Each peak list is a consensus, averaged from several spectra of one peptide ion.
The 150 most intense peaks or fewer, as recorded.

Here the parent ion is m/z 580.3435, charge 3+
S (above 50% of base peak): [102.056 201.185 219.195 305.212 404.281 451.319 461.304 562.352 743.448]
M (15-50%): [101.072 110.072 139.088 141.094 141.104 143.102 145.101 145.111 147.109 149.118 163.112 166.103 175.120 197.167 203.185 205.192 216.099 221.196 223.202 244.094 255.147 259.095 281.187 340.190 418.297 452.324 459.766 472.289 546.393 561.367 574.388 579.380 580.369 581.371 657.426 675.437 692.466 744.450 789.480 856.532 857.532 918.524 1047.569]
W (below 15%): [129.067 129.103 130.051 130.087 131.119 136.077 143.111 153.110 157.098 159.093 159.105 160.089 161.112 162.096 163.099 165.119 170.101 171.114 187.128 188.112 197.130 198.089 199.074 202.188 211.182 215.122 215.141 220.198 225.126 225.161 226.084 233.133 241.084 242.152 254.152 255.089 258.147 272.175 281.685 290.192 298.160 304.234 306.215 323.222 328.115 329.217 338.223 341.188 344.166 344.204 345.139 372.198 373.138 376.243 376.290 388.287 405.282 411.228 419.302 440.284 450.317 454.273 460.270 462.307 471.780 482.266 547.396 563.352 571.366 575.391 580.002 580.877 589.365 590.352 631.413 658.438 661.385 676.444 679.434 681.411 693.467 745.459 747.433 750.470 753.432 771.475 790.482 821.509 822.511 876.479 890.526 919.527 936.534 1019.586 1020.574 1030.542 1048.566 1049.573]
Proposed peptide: (itraq8)-VGLTNEELQK(itraq8) (prob. 99%)
Molecular formula: C62[13C]14H131N19[15N]2O24 | Calculated mass: 1738.0086 Da | Matched intensity: 36% | Backbone bonds with an ion: 9 of 9 | Species: Escherichia coli
Ions assigned:
451.319,y1
290.192,y2 2+
692.466,y3
821.509,y4
404.281,b1
461.304,b2
574.388,b3
675.437,b4
789.480,b5
918.524,b6
1047.569,b7
561.367,y2-H2O
562.352,y2-NH3
338.223,y3-NH3 2+
657.426,b4-H2O
771.475,b5-H2O
1030.542,b7-NH3
376.290,a1
546.393,a3
890.526,a6
345.139,internal-TNE
373.138,internal-NEE
101.072,imm Q
102.056,imm E
305.212,whole tag
306.215,whole tag iso1
405.282,b1 iso1
452.324,y1 iso1
462.307,b2 iso1
547.396,a3 iso1
563.352,y2-NH3 iso1
575.391,b3 iso1
658.438,b4-H2O iso1
676.444,b4 iso1
693.467,y3 iso1
790.482,b5 iso1
822.511,y4 iso1
919.527,b6 iso1
1048.566,b7 iso1
1049.573,b7 iso2

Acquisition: Taxonomy: Escherichia coli. Acquired with HCD fragmentation.